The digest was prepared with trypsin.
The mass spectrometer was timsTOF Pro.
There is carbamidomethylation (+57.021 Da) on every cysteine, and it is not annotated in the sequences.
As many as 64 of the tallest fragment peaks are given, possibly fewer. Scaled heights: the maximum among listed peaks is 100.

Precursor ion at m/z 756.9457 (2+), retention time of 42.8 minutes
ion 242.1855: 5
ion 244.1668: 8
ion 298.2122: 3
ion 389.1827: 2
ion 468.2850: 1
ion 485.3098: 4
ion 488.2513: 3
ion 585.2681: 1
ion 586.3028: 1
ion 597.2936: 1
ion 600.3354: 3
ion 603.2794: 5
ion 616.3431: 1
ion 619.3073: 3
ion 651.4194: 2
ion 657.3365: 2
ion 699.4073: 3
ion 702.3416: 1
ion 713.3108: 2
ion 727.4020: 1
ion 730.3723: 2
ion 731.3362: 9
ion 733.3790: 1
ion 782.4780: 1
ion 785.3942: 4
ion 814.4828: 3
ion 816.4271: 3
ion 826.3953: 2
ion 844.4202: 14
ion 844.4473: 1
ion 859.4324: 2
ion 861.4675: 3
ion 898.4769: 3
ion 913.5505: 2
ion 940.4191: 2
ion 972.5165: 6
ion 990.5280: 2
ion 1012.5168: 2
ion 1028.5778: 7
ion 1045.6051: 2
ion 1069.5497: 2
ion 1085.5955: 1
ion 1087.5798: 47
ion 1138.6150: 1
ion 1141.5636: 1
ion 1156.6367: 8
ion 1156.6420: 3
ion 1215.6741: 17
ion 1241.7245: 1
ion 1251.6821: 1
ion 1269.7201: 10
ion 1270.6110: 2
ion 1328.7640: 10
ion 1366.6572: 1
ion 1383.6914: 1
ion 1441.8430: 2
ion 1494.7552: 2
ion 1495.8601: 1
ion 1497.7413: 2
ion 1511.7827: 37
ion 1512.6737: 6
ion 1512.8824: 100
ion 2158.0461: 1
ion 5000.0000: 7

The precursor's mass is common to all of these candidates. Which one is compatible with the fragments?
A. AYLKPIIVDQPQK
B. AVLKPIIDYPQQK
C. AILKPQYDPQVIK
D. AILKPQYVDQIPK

D, AILKPQYVDQIPK. Compare the matched b and y ions: 1 for A, 1 for B, 9 for C and 16 for D.

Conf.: firm
Explained peaks: 244.1668 y2 | 298.2122 b3 | 389.1827 internal-PQY | 468.2850 y4-NH3 | 485.3098 y4 | 488.2513 internal-PQYV | 600.3354 y5 | 603.2794 internal-PQYVD | 651.4194 b6 | 699.4073 y6 | 731.3362 internal-PQYVDQ | 814.4828 b7 | 913.5505 b8 | 972.5165 y8-H2O | 990.5280 y8 | 1028.5778 b9 | 1087.5798 y9 | 1156.6367 b10 | 1215.6741 y10 | 1241.7245 a11 | 1269.7201 b11 | 1328.7640 y11 | 1441.8430 y12 | 1512.8824 precursor